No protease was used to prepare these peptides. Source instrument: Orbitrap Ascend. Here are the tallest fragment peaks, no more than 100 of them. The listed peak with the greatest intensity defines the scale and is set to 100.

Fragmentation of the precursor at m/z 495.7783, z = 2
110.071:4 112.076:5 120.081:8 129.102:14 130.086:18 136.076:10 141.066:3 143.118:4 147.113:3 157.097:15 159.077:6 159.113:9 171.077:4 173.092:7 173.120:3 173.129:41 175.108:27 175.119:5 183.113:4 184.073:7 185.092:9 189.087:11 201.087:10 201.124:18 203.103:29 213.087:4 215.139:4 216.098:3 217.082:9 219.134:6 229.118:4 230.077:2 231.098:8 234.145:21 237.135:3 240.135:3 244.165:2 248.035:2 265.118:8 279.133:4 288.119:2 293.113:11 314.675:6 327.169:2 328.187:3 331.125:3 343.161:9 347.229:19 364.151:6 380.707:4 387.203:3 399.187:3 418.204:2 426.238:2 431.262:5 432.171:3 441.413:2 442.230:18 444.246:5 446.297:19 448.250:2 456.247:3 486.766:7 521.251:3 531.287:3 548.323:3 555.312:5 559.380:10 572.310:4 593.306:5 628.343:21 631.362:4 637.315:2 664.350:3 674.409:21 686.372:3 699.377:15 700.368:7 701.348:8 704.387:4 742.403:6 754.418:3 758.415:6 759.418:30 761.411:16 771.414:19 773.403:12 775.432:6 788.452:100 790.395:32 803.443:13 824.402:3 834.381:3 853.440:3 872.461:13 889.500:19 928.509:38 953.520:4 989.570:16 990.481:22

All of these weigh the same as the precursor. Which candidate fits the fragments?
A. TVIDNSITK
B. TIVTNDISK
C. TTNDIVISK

C, that is, TTNDIVISK.

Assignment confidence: firm, 99%
Peak identities:
  129.102 y1-H2O+
  130.086 y1-NH3+
  147.113 y1+
  175.108 a2+
  185.092 b2-H2O+
  203.103 b2+
  215.139 y4-NH3++
  234.145 y2+
  328.187 int(DIV)
  331.125 int(TND)
  343.161 int(NDI)
  347.229 y3+
  432.171 b4+
  442.230 int(NDIV)
  446.297 y4+
  486.766 prec-H2O++
  559.380 y5+
  674.409 y6+
  788.452 y7+
  889.500 y8+